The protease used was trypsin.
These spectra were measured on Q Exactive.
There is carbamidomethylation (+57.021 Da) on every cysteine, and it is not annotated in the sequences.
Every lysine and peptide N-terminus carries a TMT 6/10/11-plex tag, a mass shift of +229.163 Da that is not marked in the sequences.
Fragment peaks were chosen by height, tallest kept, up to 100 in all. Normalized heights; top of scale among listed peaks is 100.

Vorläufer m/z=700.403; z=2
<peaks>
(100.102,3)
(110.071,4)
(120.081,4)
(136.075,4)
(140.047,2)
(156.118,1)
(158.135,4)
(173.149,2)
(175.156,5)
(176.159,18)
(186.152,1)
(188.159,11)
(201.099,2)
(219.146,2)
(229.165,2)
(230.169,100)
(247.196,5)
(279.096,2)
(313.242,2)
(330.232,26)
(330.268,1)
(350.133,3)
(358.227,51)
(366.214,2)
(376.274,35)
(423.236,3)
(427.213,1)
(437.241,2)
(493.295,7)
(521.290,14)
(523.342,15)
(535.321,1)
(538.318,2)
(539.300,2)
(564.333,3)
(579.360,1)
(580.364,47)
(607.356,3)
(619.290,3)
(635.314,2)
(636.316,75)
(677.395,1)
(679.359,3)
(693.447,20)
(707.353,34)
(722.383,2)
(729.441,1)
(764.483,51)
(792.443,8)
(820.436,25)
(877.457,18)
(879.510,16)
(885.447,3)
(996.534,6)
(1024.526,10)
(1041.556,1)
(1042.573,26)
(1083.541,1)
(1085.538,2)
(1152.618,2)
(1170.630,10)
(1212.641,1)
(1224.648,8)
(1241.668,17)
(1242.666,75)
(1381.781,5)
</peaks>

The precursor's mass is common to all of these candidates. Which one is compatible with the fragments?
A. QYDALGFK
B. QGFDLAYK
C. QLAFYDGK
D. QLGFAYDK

The answer is A, QYDALGFK. Tally of matched b and y ions: 14 for A, 4 for B, 4 for C and 4 for D.

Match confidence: very strong
Ions assigned: 376.274 is y1 | 523.342 is y2 | 580.364 is y3 | 693.447 is y4 | 764.483 is y5 | 879.510 is y6 | 1042.573 is y7 | 358.227 is b1 | 521.290 is b2 | 636.316 is b3 | 707.353 is b4 | 820.436 is b5 | 877.457 is b6 | 1024.526 is b7 | 619.290 is b3-NH3 | 330.232 is a1 | 493.295 is a2 | 679.359 is a4 | 792.443 is a5 | 996.534 is a7 | 279.096 is int YD | 350.133 is int YDA | 120.081 is imm. F | 136.075 is imm. Y | 230.169 is cleaved tag